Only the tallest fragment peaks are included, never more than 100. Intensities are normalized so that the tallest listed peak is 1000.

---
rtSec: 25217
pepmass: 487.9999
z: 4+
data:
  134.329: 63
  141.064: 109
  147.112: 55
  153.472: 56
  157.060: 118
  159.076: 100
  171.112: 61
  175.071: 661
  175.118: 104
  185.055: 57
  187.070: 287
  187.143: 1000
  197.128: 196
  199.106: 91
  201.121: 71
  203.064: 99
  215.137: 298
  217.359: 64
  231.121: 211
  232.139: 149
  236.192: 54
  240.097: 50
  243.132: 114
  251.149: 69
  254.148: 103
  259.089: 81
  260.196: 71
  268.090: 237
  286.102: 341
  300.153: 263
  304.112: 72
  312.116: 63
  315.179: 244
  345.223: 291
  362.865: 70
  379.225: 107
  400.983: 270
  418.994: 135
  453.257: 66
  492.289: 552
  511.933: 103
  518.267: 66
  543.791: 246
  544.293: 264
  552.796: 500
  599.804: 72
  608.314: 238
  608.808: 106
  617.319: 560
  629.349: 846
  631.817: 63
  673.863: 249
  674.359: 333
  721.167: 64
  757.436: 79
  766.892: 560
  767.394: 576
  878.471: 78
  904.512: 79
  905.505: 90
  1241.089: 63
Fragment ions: internal GE-CO = 159.076, internal LG = 171.112, a2 = 175.071, y1 = 175.118, b2-H2O = 185.055, internal GE = 187.070, internal TL-CO = 187.143, internal TL-H2O = 197.128, b2 = 203.064, internal TL = 215.137, y2 = 232.139, internal EI = 243.132, internal EE = 259.089, b3-H2O = 286.102, internal LGE = 300.153, b3 = 304.112, y5++ = 315.179, y3 = 345.223, y6++ = 379.225, y4 = 492.289, y9-H2O++ = 543.791, y9-NH3++ = 544.293, y9++ = 552.796, y10-H2O++ = 608.314, y10-NH3++ = 608.808, y10++ = 617.319, y5 = 629.349, y11++ = 673.863, y11++ M+1 = 674.359, y6 = 757.436, y13++ = 766.892, y13++ M+1 = 767.394, y7 = 904.512
Candidates, best first:
1. DSTLGEIEEAFKHFLGR, probability 0.99
Formula: C87H133N23O28; Calculated mass: 1947.9690 Da; Mass error: +0.7 ppm; Share of listed intensity explained: 79%; Backbone bonds with an ion: 13 of 16; Protein match: V-type proton ATPase subunit F (TRIADDRAFT_37267, B3RMB4); Protein positions: 51-67; Observed mass: 1947.970 Da; Residues whose order the peaks leave open: D1-S2, G5-E6, E9-A10

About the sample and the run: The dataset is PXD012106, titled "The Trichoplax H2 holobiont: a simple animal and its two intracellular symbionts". The specimen is from Trichoplax sp. H2. FASP digestion of pooled Trichoplax (10 or 30 animals), 0.8-3 ug peptide, nanoLC 75 cm C18 column with 460 min gradient, Q Exactive Plus. The sample: material: whole animals. The proteins were cleaved with trypsin. Dissociation method: HCD.